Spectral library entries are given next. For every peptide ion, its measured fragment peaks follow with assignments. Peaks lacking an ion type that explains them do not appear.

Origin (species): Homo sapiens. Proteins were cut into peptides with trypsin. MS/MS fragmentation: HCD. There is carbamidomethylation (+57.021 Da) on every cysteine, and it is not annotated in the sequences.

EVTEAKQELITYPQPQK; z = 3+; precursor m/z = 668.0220
101.072 11 immonium Q
102.056 14 a1
129.103 56 y1-H2O
130.087 9 y1-NH3
136.076 51 immonium Y
147.113 13 y1
201.124 48 a2
211.108 9 b2-H2O
229.118 10 b2
257.162 6 y2-H2O
258.144 7 y2-NH3
275.172 7 y2
299.172 5 y5(2+)
302.135 6 TEA internal
312.156 9 b3-H2O
354.214 6 y3-H2O
371.195 6 QEL internal
372.225 100 y3
441.198 8 b4-H2O
451.229 3 PQPQ internal
457.239 4 EAKQ internal
482.271 4 y4-H2O
483.260 8 y4-NH3
499.288 7 KQEL internal
512.236 6 b5-H2O
562.300 5 b10-H2O(2+)
597.337 53 y5
760.401 13 y6
768.391 7 b7-H2O
786.398 3 b7
861.449 18 y7
897.432 11 b8-H2O
915.443 7 b8
974.535 7 y8
1010.521 4 b9-H2O
1028.529 5 b9
ID confidence: 99%

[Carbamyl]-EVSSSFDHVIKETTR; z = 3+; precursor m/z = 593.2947
145.061 38 a1
147.076 4 SS-CO internal
173.056 100 b1
175.071 4 SS internal
175.119 17 y1
187.108 4 VS internal
207.113 3 SF-CO internal
209.139 4 HV-CO internal
235.108 3 SF internal
237.135 7 HV internal
244.129 4 a2
253.094 5 DH internal
263.103 5 FD internal
272.124 15 b2
377.215 11 y3
487.192 4 SFDH internal
492.285 28 y8(2+)
506.257 12 y4
549.800 8 y9(2+)
614.331 6 y10-H2O(2+)
623.338 12 y10(2+)
634.354 20 y5
657.844 5 y11-H2O(2+)
666.849 17 y11(2+)
701.359 7 y12-H2O(2+)
710.364 24 y12(2+)
744.879 8 y13-H2O(2+)
745.376 10 y13-NH3(2+)
747.436 48 y6
753.880 51 y13(2+)
794.410 4 y14-H2O(2+)
803.413 17 y14(2+)
846.505 24 y7
983.564 14 y8
1098.593 9 y9
ID confidence: 99%

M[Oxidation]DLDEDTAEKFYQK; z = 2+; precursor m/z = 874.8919
129.103 12 y1-H2O
136.076 7 immonium Y
147.113 12 y1
199.072 8 b2-CH4SO
258.146 22 y2-NH3
263.070 74 b2
275.173 11 y2
292.132 10 YQ internal
358.145 11 b3-H2O
376.155 62 b3
438.237 23 y3
491.186 42 b4
585.310 21 y4
713.399 45 y5
743.859 51 y12(2+)
842.435 21 y6
842.892 57 prec-CH4SO(2+)
843.397 100 prec-CH4SO(2+) iso1
1014.528 49 y8
1129.549 23 y9
1258.614 48 y10
1311.564 19 b11
1373.634 45 y11
1374.643 60 y11 iso1
ID confidence: 99%

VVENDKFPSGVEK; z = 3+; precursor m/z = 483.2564
120.083 16 immonium F
129.104 36 y1-H2O
130.088 12 y1-NH3
147.115 16 y1
157.100 2 GV internal
171.151 100 a2
199.147 29 b2
201.126 11 VE-CO internal
224.105 2 PSG-H2O internal
226.085 8 EN-H2O internal
229.121 12 VE internal
230.080 3 ND internal
242.117 2 PSG internal
244.097 1 EN internal
244.133 12 DK internal
258.148 18 y2-H2O
276.159 19 y2
308.672 4 y6(2+)
341.112 7 END-H2O internal
341.186 10 PSGV internal
358.179 2 NDK internal
359.124 4 END internal
391.202 1 DKF internal
432.249 10 y4
458.194 5 VEND internal
460.261 1 KFPS internal
487.225 6 ENDK internal
505.247 6 NDKF internal
519.284 16 y5
557.262 2 b5
560.790 7 y10(2+)
616.346 92 y6
625.315 22 y11(2+)
674.851 19 y12(2+)
685.364 1 b6
745.396 6 y7-H2O
763.407 44 y7
832.436 2 b7
891.507 10 y8
1006.535 8 y9
1120.579 7 y10
ID confidence: 99%